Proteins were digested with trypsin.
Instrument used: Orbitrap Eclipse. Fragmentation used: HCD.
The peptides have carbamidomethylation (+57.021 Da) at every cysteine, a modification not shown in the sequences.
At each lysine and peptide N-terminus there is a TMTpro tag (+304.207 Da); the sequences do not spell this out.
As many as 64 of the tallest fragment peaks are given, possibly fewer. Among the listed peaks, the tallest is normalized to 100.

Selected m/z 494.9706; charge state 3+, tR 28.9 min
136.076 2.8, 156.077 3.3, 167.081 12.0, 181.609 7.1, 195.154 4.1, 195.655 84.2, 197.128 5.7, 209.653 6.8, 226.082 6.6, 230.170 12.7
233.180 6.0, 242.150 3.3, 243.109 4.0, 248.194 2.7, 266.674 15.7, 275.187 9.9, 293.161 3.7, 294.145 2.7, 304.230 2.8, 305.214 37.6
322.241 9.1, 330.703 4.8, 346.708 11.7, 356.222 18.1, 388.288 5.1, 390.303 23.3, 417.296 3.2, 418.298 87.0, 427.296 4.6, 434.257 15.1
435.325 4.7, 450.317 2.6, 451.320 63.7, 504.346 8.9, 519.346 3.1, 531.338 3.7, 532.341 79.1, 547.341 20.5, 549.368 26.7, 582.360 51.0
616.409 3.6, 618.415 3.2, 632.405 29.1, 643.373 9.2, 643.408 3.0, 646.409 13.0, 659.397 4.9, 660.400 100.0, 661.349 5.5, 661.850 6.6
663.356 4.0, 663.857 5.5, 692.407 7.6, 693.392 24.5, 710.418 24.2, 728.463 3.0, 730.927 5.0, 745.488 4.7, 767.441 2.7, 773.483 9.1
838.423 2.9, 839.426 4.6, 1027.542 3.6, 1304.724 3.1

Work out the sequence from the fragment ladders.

A precursor at m/z 494.9706 with charge 3+ means a neutral mass of 1481.890 Da.

Reading the y ions from the C-terminus, with water plus a proton (19.018) as the start:
y1 451.320: +432.302 = K(+304.21)
y2 582.360: +131.040 = M
y3 710.418: +128.058 = Q
From the end of the y ladder to the whole peptide (MH+): 772.48 = an unassigned stretch

b ions, from the N-terminus, starting at a proton (1.007):
b1 418.298: +417.291 = L/I with the terminal +304.21
b2 532.341: +114.043 = N
b3 660.400: +128.059 = Q
b4 773.483: +113.083 = L/I
Difference between MH+ less water and the last b ion: 691.40 = an unassigned stretch

Matched to INQIQMK, 1481.889 Da calc. These steps cannot tell L from I.

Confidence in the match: 99%
What each peak is:
| m/z | ion |
|---|---|
| 451.320 | y1 |
| 582.360 | y2 |
| 710.418 | y3 |
| 418.298 | b1 |
| 532.341 | b2 |
| 660.400 | b3 |
| 773.483 | b4 |
| 692.407 | y3-H2O |
| 693.392 | y3-NH3 |
| 643.373 | b3-NH3 |
| 390.303 | a1 |
| 504.346 | a2 |
| 632.405 | a3 |
| 745.488 | a4 |
| 242.150 | int. QI |
| 243.109 | int. NQ |
| 305.214 | intact tag |